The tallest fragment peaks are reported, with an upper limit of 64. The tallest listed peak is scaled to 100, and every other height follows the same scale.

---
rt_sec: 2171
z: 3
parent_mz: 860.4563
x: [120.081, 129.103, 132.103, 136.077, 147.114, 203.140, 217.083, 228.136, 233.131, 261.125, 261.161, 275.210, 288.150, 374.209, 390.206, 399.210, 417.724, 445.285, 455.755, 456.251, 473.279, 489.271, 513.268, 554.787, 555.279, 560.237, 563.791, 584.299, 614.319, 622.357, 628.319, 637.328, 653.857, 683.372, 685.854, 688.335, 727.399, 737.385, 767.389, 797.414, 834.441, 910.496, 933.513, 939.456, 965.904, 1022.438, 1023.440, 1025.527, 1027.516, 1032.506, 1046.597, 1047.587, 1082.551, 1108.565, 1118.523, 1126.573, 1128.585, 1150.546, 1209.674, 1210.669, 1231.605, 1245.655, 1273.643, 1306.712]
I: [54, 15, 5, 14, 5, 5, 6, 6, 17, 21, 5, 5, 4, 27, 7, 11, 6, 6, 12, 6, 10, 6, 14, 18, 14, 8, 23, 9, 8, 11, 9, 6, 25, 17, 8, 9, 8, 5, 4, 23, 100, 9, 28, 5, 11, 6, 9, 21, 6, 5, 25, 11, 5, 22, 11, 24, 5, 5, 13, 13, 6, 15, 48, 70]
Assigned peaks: y1 at 147.114; y2 at 275.210; y5 at 622.357; y6 at 737.385; y7 at 834.441; y7^2 at 417.724; y8 at 933.513; y9 at 1046.597; y10 at 1209.674; y11 at 1306.712; y11^2 at 653.857; y12^2 at 727.399; b2 at 288.150; b5 at 513.268; b6 at 584.299; b7 at 683.372; b8 at 797.414; b8^2 at 399.210; b9 at 910.496; b9^2 at 455.755; b10 at 1025.527; b11 at 1126.573; b11^2 at 563.791; b12 at 1273.643; b12^2 at 637.328; b13^2 at 685.854; b14^2 at 767.389; y1-18 at 129.103; b8-18^2 at 390.206; b11-18 at 1108.565; b11-18^2 at 554.787; b11-17^2 at 555.279; b12-18^2 at 628.319; a12 at 1245.655; internal-DT at 217.083; internal-NL at 228.136; internal-PY-28 at 233.131; internal-PY at 261.125; internal-PYL at 374.209; internal-PYLV at 473.279; internal-PDEAF at 560.237; internal-PDEAFK at 688.335; immonium F at 120.081; immonium Y at 136.077; y10 isotope at 1210.669
Proposed sequence: MRPAGAVNLDTFPYLVPDEAFKK
Certainty: confident, 99%
Modifications: none
Cleavages seen: 17 of 22
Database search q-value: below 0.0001
Protein: [FeFe] hydrogenase H-cluster radical SAM maturase HydG (C3Y92_05405, A0A4P6HZ97)
Position in protein: 279-301
Residues the ladder does not order: M1-R2, P3-G5, E19-F21

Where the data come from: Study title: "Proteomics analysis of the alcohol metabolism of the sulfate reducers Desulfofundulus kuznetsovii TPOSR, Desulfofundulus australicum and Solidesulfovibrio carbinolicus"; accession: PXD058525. Recorded for this sample: material: cells; genotype: wild type; treatment: electron donor: methanol; dose: 20 mM; medium: sulfate basal medium with cobalt and vitamin B12; time: mid-exponential phase. For digestion, trypsin was used. The instrument was Orbitrap Exploris 480, and the fragmentation method was HCD.